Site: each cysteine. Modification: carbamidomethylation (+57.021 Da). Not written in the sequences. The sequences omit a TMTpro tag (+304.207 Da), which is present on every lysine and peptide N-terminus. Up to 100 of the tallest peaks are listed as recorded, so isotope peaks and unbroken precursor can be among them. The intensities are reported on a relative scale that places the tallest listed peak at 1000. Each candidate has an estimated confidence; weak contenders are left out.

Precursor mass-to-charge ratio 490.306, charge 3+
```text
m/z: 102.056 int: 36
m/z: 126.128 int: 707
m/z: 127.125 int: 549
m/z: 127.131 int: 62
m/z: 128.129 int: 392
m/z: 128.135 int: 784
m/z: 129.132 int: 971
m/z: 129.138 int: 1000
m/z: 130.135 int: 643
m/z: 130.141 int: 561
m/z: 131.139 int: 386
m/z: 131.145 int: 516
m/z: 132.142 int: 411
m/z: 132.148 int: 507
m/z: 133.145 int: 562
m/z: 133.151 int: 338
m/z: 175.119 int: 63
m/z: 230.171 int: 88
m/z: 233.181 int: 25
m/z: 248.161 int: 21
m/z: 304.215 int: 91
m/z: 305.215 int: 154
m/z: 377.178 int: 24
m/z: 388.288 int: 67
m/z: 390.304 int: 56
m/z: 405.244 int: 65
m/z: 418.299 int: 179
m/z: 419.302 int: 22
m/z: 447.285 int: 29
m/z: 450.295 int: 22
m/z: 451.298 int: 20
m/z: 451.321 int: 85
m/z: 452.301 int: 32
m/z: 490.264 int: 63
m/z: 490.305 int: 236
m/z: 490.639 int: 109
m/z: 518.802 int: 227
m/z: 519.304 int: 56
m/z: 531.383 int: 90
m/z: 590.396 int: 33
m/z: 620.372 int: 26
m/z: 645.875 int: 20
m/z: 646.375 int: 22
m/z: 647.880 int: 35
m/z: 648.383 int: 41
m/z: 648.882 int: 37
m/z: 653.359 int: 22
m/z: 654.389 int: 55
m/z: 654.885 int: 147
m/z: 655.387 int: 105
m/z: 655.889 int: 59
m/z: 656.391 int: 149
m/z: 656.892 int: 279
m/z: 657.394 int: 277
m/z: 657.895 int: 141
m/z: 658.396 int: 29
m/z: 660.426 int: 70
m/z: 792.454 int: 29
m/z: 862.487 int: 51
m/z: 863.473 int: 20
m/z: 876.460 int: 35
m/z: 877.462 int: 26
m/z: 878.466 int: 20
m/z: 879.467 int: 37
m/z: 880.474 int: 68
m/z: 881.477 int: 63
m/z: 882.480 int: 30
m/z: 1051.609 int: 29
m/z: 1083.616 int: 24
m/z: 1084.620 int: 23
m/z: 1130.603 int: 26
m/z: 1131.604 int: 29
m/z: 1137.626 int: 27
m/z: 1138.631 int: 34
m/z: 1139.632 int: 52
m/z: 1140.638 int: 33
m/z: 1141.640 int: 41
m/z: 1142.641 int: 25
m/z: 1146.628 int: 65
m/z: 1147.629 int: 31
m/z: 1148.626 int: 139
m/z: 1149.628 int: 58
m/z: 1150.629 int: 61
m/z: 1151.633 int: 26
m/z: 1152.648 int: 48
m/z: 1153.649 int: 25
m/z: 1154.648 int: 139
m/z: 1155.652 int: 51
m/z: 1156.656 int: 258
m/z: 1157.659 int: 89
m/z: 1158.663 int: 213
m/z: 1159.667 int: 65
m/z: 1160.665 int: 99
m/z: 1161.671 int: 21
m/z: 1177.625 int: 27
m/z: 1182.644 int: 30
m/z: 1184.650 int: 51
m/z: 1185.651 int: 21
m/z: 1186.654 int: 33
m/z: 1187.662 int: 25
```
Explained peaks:
451.321: y1 +K
304.215: y2²⁺ +R
405.244: y4²⁺ +SD
1051.609: y6 +LE
418.299: b1 +I
531.383: b2 +L
660.426: b3 +E
862.487: b5 +SD
590.396: y2-NH3
792.454: y4-NH3
390.304: a1
490.305: prec³⁺
102.056: imm E
305.215: whole tag
126.128: reporter ion
127.125: reporter ion
127.131: reporter ion
128.129: reporter ion
128.135: reporter ion
129.132: reporter ion
129.138: reporter ion
130.135: reporter ion
130.141: reporter ion
131.139: reporter ion
131.145: reporter ion
132.142: reporter ion
132.148: reporter ion
133.145: reporter ion
133.151: reporter ion
419.302: b1 isotope
490.639: prec³⁺ isotope
Sequence: ILESDRK (high, 99%)
Modifications: only the fixed ones; Calculated mass: 1467.8906 Da; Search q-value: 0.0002; Organism: Homo sapiens; Neutral mass: 1467.896 Da

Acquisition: Sample details: organism: Homo sapiens; influenza A virus; strain: A549; material: cells; fraction: F13. Proteins were subjected to digestion with trypsin. The fragmentation method was HCD.